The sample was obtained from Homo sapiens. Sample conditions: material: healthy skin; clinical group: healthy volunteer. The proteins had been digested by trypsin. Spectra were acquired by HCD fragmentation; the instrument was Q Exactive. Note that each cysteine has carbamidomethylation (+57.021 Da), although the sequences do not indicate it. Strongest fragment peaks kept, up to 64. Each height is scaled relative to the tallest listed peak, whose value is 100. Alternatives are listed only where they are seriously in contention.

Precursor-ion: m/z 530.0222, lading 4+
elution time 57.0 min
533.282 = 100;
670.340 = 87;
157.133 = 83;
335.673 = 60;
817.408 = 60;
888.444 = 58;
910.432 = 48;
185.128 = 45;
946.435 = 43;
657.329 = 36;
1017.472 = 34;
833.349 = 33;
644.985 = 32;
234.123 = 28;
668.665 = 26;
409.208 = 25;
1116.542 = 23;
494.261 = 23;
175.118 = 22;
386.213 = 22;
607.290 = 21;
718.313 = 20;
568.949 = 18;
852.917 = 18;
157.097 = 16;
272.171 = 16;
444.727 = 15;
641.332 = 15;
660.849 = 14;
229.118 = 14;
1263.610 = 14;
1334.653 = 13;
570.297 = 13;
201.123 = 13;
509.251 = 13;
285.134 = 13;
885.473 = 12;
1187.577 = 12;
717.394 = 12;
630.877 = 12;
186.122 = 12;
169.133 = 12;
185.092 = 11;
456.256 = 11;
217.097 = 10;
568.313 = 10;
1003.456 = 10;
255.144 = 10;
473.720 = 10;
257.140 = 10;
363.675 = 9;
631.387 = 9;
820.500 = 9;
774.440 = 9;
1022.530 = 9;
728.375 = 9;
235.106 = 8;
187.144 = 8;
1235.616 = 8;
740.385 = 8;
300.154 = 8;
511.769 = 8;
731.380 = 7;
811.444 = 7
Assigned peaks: {"157.13": "a2", "175.12": "y1", "185.13": "b2", "201.12": "LD-CO internal", "229.12": "LD internal", "255.14": "y2-NH3", "257.14": "FH-CO internal", "272.17": "y2", "285.13": "FH internal", "300.15": "ALD internal", "335.67": "y5²⁺", "386.21": "y3", "409.21": "y6²⁺", "444.73": "y7²⁺", "494.26": "y8²⁺", "533.28": "y4", "568.95": "y14³⁺", "607.29": "y15³⁺", "644.99": "y16³⁺", "668.67": "y17³⁺", "670.34": "y5", "817.41": "y6", "852.92": "y14²⁺", "888.44": "y7", "910.43": "y15²⁺"}
Top candidate: IALDFQRGNDVAFHFNPR, 0.99
Mods: none; Monoisotopic mass: 2116.0603 Da; Mass error: -0.3 ppm; Explained intensity: 60%; Bonds covered: 12 of 17; Source protein: Galectin-3 (LGALS3, P17931); Residues: 145-162